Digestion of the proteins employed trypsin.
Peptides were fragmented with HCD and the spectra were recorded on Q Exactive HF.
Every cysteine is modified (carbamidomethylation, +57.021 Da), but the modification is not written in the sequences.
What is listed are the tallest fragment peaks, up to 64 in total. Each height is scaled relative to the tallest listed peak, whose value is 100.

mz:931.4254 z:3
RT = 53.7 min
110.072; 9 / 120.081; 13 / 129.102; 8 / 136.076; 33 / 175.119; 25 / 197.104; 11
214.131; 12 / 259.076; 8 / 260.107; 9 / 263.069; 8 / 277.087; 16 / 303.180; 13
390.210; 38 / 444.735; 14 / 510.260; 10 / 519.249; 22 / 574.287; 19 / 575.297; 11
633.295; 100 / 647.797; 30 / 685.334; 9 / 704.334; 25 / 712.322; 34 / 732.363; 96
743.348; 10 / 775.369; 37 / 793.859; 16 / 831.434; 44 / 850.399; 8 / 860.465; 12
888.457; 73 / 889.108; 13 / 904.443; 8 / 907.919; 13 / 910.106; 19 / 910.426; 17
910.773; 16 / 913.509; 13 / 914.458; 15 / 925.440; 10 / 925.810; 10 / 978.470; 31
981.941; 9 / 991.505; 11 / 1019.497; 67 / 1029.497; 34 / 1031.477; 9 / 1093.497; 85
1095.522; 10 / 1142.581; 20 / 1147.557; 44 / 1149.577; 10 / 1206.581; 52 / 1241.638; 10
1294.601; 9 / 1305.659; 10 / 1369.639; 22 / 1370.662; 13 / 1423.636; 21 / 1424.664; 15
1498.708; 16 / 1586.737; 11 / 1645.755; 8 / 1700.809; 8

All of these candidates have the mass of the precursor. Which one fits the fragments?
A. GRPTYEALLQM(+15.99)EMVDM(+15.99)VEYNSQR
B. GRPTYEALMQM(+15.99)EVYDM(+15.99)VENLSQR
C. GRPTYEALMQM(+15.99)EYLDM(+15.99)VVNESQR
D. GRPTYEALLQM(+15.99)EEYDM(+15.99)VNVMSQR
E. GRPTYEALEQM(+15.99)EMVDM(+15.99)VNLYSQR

Result: C, GRPTYEALMQM(+15.99)EYLDM(+15.99)VVNESQR.

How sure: 99%
Matched peaks: 633.295 (y5); 732.363 (y6); 1093.497 (y9); 888.457 (b8); 1019.497 (b9); 1206.581 (y10); 831.434 (y7); 1147.557 (b10); 390.210 (y3); 775.369 (b7); 1029.497 (y9-CH4SO); 712.322 (b12^2); 136.076 (imm Y); 978.470 (y8); 647.797 (b11^2); 175.119 (y1); 704.334 (b6); 1369.639 (y11); 519.249 (y4); 1423.636 (b12); 1142.581 (y10-CH4SO); 574.287 (b10^2); 1498.708 (y12); 277.087 (int M(+15.99)E); 793.859 (b13^2); 444.735 (b8^2); 907.919 (b15^2); 303.180 (y2); 214.131 (b2); 860.465 (a8); 197.104 (b2-NH3); 575.297 (b5); 991.505 (a9); 925.440 (precursor-H2O^3); 510.260 (b9^2); 1294.601 (b11); 260.107 (int MQ); 685.334 (y11^2); 259.076 (int M(+15.99)E-H2O); 263.069 (int DM(+15.99)); 850.399 (b14^2)